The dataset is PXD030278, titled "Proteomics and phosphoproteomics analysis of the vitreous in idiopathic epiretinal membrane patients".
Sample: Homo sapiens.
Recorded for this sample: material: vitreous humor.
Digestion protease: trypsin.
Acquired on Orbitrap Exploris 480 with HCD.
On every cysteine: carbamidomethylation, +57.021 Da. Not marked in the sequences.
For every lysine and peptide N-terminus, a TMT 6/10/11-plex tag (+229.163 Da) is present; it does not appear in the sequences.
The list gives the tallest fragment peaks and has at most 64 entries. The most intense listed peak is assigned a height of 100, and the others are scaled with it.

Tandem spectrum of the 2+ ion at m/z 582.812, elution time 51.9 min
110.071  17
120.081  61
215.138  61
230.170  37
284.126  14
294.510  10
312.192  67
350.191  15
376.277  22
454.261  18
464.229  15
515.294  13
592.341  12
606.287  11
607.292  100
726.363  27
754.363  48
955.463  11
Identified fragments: 120.081 = immonium F | 215.138 = y2 | 230.170 = intact tag | 312.192 = y3 | 607.292 = b3 | 726.363 = a4 | 754.363 = b4
Interpretation: DFDFVPPV (probable, 95%)
Monoisotopic mass: 1163.6066 Da
Share of listed intensity explained: 72%
Cleavages seen: 4 of 7
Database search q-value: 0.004
Neutral mass: 1163.609 Da
Cleavage: one end was not made by the enzyme
Order not fixed by the main ion series: D1-D3, P7-V8